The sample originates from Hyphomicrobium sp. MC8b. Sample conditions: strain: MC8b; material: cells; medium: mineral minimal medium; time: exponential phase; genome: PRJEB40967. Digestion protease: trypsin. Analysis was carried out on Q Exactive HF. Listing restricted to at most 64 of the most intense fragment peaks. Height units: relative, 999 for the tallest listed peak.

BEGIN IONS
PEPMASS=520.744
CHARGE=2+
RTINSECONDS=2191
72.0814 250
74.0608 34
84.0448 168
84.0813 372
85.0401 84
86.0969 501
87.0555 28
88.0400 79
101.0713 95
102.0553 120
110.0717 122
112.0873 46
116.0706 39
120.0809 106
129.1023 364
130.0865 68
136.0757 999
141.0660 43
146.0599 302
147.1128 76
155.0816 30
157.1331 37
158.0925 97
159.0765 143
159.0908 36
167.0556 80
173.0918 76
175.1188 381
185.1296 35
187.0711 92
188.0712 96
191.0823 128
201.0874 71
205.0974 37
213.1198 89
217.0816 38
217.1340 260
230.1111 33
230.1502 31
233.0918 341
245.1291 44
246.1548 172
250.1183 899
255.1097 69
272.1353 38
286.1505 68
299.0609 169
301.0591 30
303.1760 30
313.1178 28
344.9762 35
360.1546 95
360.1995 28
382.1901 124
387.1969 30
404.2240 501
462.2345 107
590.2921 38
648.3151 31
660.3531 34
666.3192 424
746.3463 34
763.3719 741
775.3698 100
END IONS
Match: NYPFDTQR (confidence 98%)
Modifications: none
Matched intensity: 54%
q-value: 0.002
Protein match: ABC-type branched-chain amino acid transport system, substrate-binding protein (SAMN04488557_3516, A0A1I7NU19)
Measured neutral mass: 1039.473 Da
Residues the ladder does not order: N1-Y2, F4-D5
Peak labels: 136.0757 [immonium Y]; 250.1183 [a2]; 763.3719 [y6]; 404.2240 [y3]; 666.3192 [y5]; 175.1188 [y1]; 217.1340 [internal PF-CO]; 84.0448 [immonium Q-NH3]; 382.1901 [y6(2+)]; 120.0809 [immonium F]; 158.0925 [y1-NH3]; 360.1546 [internal PFD]; 101.0713 [immonium Q]; 88.0400 [immonium D]; 286.1505 [y2-NH3]; 112.0873 [immonium R-NH3]; 245.1291 [internal PF]; 217.0816 [internal DT]; 74.0608 [immonium T]; 746.3463 [y6-NH3]; 230.1111 [internal TQ]; 648.3151 [y5-H2O]; 387.1969 [y3-NH3]; 303.1760 [y2]; 87.0555 [a1]